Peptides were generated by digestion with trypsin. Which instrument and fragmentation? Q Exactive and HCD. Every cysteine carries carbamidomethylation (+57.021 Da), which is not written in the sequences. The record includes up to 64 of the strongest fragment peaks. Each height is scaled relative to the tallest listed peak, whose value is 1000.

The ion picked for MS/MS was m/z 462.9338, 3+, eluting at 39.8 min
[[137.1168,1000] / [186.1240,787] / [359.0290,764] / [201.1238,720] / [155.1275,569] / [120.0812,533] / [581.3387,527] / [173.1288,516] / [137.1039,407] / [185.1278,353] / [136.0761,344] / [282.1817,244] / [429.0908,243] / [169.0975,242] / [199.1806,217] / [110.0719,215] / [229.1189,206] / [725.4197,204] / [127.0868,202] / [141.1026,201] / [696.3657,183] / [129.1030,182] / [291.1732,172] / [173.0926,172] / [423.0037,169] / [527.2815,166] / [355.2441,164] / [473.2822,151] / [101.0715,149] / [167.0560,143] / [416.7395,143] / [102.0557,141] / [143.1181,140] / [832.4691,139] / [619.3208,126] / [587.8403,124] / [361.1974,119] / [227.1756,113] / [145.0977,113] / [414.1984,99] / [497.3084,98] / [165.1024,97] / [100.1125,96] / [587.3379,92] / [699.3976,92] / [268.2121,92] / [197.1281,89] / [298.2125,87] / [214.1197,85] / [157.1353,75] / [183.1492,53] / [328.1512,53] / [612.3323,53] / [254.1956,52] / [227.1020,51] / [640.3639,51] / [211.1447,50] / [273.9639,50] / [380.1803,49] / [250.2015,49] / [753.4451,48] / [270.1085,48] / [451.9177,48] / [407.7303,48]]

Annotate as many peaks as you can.
137.1168,y1-H2O
186.1240,a2
155.1275,y1
581.3387,y5
696.3657,y6
291.1732,y5++
355.2441,y3
473.2822,y8++
416.7395,y7++
102.0557,imm(E)
832.4691,y7
587.8403,y10++ iso1
587.3379,y10++
214.1197,b2
328.1512,int PET
254.1956,y2
407.7303,y7-H2O++

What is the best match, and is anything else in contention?
NVDILK(+8.01)DPETVK(+8.01)
Confidence: 0.99